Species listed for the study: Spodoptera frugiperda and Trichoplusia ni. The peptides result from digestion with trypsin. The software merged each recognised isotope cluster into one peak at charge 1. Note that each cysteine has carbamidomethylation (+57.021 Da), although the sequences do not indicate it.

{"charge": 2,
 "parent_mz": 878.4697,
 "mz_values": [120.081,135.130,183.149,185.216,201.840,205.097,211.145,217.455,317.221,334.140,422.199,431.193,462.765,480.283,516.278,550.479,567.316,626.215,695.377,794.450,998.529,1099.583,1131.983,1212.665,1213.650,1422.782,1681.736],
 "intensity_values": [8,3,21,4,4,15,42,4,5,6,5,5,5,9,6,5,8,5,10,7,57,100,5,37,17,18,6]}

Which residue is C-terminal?
Lysine, written K.

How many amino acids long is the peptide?
Residues: 16.

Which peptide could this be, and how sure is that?
FGEPLITGFVQSYGLK
Posterior probability: 0.99
Other candidates: none in contention

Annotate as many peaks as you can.
imm. F (120.081) | internal-PL-CO (183.149) | b2 (205.097) | internal-PL (211.145) | y3 (317.221) | b3 (334.140) | b4 (431.193) | y4 (480.283) | y5 (567.316) | y6 (695.377) | y7 (794.450) | y9 (998.529) | y10 (1099.583) | y11 (1212.665) | y13 (1422.782)

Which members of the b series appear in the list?
b2, b3 and b4.

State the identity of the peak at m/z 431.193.
The ion at m/z 431.193 is b4, corresponding to the first 4 residues (FGEP), charge 1+.

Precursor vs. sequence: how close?
Referenced to the computed m/z of 878.4694, the error is +0.3 ppm.